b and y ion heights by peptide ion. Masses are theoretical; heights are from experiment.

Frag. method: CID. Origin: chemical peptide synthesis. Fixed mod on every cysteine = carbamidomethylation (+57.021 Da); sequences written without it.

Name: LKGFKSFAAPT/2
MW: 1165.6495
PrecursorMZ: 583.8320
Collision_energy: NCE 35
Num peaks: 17
217.118 35 y2
242.186 7 b2
288.155 4 y3
361.198 2 y7^2+
446.276 2 b4
475.777 4 b9^2+
506.261 1 y5
524.303 29 b10^2+
527.290 11 y10^2+
574.371 25 b5
661.403 1 b6
721.388 4 y7
808.472 3 b7
868.456 2 y8
879.509 12 b8
925.478 39 y9
950.546 100 b9

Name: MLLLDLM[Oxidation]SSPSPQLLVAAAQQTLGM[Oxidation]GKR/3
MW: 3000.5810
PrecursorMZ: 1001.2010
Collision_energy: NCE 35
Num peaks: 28
358.216 5 b3
360.235 2 y3
471.300 3 b4
564.292 3 y5
586.327 8 b5
588.811 1 y11^2+
624.330 2 y12^2+
699.411 6 b6
778.424 2 y7
846.446 11 b7
850.977 2 y16^2+
899.504 8 y17^2+
906.483 2 y8
933.478 7 b8
943.020 5 y18^2+
991.546 94 y19^2+
1020.510 6 b9
1035.062 62 y20^2+
1078.578 100 y21^2+
1105.578 3 y10
1152.096 78 y22^2+
1176.615 8 y11
1208.638 37 y23^2+
1247.652 4 y12
1266.151 57 y24^2+
1322.693 12 y25^2+
1346.721 2 y13
1379.235 3 y26^2+

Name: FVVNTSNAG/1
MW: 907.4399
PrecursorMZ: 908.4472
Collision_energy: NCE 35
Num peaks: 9
449.199 2 y5
460.255 3 b4
561.303 11 b5
563.242 9 y6
648.335 7 b6
662.310 14 y7
761.379 1 y8
762.378 20 b7
833.415 100 b8

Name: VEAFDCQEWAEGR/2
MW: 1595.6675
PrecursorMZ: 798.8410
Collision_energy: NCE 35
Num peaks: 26
229.118 8 b2
232.140 14 y2
300.155 14 b3
361.183 24 y3
432.220 45 y4
447.224 8 b4
518.219 14 y8^2+
562.251 20 b5
575.733 8 y9^2+
618.299 56 y5
649.267 17 y10^2+
684.786 100 y11^2+
722.281 8 b6
747.342 36 y6
749.307 17 y12^2+
850.340 11 b7
875.401 15 y7
979.383 21 b8
1035.431 41 y8
1150.458 59 y9
1165.462 23 b9
1236.499 20 b10
1297.527 29 y10
1365.542 26 b11
1368.564 26 y11
1422.563 8 b12

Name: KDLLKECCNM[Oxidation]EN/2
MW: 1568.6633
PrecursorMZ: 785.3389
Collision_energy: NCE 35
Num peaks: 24
244.129 82 b2
262.103 96 y2
357.213 23 b3
364.221 38 b6^2+
409.139 100 y3
444.236 5 b7^2+
523.182 34 y4
524.252 5 b8^2+
581.273 31 b9^2+
598.392 46 b5
607.236 18 y9^2+
654.791 49 b10^2+
663.778 21 y10^2+
683.212 50 y5
721.291 12 y11^2+
727.435 54 b6
972.286 7 y7
1047.496 6 b8
1100.380 4 y8
1161.539 31 b9
1213.465 17 y9
1308.574 86 b10
1326.549 13 y10
1441.576 74 y11

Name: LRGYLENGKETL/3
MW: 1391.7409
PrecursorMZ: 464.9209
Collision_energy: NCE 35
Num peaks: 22
132.102 2 y1
233.150 7 y2
270.192 2 b2
302.184 21 b5^2+
327.214 1 b3
331.179 59 y6^2+
362.192 2 y3
366.706 65 b6^2+
395.701 11 y7^2+
423.727 37 b7^2+
452.243 15 y8^2+
490.287 16 y4
516.285 4 b9^2+
547.309 44 y5
562.285 1 y10^2+
580.807 14 b10^2+
603.361 32 b5
631.330 100 b11^2+
640.336 5 y11^2+
661.352 76 y6
732.404 33 b6
790.394 5 y7